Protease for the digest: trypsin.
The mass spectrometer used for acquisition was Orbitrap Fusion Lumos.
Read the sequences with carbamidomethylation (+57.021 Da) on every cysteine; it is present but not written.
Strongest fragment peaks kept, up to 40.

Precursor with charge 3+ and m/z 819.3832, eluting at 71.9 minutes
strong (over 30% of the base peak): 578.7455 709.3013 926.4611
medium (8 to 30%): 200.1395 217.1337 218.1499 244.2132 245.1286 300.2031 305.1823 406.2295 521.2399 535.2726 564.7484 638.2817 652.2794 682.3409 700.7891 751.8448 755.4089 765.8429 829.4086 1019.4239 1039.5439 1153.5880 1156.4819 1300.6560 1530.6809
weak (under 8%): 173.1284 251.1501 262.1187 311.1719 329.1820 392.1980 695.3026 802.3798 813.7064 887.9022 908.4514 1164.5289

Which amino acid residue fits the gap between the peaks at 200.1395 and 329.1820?
A gap of 129.0425 fits glutamate (E), residue mass 129.0426.

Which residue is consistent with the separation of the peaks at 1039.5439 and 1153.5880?
Observed difference: 114.0441. Matching residue: asparagine (N). Residue mass: 114.0429.

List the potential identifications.
KAEQWCSEHFNIPFFETSAK - 99%

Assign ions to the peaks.
200.14	b2
217.13	internal PF-CO
218.15	y2
245.13	internal PF
262.12	internal FN
305.18	y3
311.17	b3-H2O
329.18	b3
392.20	internal PFF
406.23	y4
521.24	internal PFFE
535.27	y5
578.75	b9²⁺
652.28	b10²⁺
682.34	y6
700.79	b11-NH3²⁺
709.30	b11²⁺
765.84	b12²⁺
813.71	precursor-NH3³⁺
829.41	y7
887.90	b14²⁺
908.45	y8-H2O
926.46	y8
1019.42	b8
1039.54	y9
1153.59	y10
1156.48	b9
1164.53	y19²⁺
1300.66	y11
1530.68	b12

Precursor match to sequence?
That is an error of +0.4 ppm, since the calculated m/z is 819.3828.

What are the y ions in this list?
y2, y3, y4, y5, y6, y7, y8, y9, y10, y11 and y19.